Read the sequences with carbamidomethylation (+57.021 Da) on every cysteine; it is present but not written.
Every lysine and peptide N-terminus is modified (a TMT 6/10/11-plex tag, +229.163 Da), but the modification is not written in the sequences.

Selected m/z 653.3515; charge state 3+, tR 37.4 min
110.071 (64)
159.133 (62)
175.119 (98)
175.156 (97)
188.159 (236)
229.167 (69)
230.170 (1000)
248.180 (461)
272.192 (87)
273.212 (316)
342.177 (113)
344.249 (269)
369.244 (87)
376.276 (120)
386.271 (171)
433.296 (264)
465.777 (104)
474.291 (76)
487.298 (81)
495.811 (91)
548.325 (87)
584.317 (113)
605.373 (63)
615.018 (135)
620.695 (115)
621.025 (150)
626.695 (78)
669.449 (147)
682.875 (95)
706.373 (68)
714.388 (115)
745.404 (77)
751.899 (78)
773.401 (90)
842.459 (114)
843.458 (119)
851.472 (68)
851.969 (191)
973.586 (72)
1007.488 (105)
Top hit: RPRPPNAPS(ph)QDGK
Estimated probability: 0.99
Modified residues: phosphorylation on S9
Formula: C75[13C]8H139N24[15N]2O26P
Error: +1.3 ppm
Backbone bonds with an ion: 5 of 12
Protein: Y-box-binding protein 3 (YBX3, P16989)
Protein's organism: Homo sapiens
Residues the ladder does not order: P2-N6, A7-Q10
Peak assignments: 230.170 [tag ion], 433.296 [y2], 386.271 [b1], 621.025 [prec-H3PO4+++ isotope], 376.276 [y1], 843.458 [y6-H3PO4 isotope], 620.695 [prec-H3PO4+++], 714.388 [b11-H3PO4++], 842.459 [y6-H3PO4], 465.777 [b6-NH3++], 548.325 [y3], 745.404 [y5-H3PO4], 474.291 [b6++]

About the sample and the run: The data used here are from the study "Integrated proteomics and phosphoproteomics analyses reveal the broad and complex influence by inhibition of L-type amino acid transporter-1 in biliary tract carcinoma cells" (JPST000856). Species of origin: Homo sapiens. The sample: strain: KKU-213; material: biliary tract cancer cells; extract: IMAC phosphopeptide enrichment. Proteins were cut into peptides with trypsin. Data acquired on Q Exactive.